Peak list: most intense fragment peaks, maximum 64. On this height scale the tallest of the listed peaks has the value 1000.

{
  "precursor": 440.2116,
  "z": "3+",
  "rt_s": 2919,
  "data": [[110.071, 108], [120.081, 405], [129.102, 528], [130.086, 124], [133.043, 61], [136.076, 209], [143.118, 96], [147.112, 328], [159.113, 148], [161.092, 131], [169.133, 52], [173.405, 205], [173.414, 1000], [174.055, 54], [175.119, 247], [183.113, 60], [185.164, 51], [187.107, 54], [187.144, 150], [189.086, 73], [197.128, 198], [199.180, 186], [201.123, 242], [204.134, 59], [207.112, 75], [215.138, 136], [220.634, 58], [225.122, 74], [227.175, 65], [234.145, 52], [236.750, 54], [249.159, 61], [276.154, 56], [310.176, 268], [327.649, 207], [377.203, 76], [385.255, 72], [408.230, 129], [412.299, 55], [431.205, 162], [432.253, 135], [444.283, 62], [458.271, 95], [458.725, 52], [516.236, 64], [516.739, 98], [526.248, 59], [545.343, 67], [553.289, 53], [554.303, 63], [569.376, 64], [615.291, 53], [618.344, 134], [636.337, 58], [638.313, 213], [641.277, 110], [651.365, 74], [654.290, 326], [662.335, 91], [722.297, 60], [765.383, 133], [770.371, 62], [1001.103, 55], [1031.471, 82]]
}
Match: TSVDFKDTDYK
ID confidence: secure
Could also be: none in contention
Modified residues: none
Chemical formula: C58H87N13O22
Error: +3.1 ppm
Matched intensity: 28%
Cleavages seen: 7 of 10
Protein: Cytosolic purine 5'-nucleotidase (NT5C2, P49902)
Protein positions: 510-520
Precursor neutral mass: 1317.613 Da
Residues the ladder does not order: T1-S2, F5-K6, T8-D9
Peak identities: 147.112 = y1 +K, 310.176 = y2 +Y, 526.248 = y4 +TD, 641.277 = y5 +D, 458.725 = y7++ +FK, 1031.471 = y8 +D, 516.236 = y8++, 189.086 = b2 +TS, 129.102 = y1-H2O, 130.086 = y1-NH3, 161.092 = a2, 120.081 = immonium F, 136.076 = immonium Y

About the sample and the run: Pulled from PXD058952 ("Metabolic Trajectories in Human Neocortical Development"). The sample material stems from Homo sapiens. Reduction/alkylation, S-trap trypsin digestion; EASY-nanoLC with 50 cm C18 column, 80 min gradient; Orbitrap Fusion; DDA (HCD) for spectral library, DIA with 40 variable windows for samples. enzyme=trypsin. Acquired on Orbitrap Fusion with HCD.